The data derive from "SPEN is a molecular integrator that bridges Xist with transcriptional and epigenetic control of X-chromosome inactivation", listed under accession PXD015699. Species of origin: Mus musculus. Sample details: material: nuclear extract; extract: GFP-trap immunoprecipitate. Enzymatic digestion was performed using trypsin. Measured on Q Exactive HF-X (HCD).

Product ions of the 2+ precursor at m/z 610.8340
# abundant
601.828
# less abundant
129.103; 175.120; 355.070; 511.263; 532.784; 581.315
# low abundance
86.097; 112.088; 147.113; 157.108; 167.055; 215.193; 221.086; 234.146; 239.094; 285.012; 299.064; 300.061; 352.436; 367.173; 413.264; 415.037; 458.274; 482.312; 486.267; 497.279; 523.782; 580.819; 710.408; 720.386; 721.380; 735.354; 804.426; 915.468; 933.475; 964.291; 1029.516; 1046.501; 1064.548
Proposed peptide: RAPADGRGPPAR 0.90
Calculated mass: 1219.6534 Da
Precursor mass error: +0.0 ppm
Matched intensity: 56%
Bonds covered: 4 of 11
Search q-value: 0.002
Protein match: Protein Shroom3 (Shroom3, Q9QXN0)
Protein's organism: Mus musculus
Residues whose order the peaks leave open: A2-D5, G6-R7, G8-A11
Labelled peaks:
- Imm-R-NH3, 112.09
- y1-H2O+, 157.11
- y1+, 175.12
- y5+, 497.28
- b5+, 511.26
- b11++, 523.78
- y11++, 532.78
- parent-H2O++, 601.83
- y7+, 710.41
- b11-NH3+, 1029.52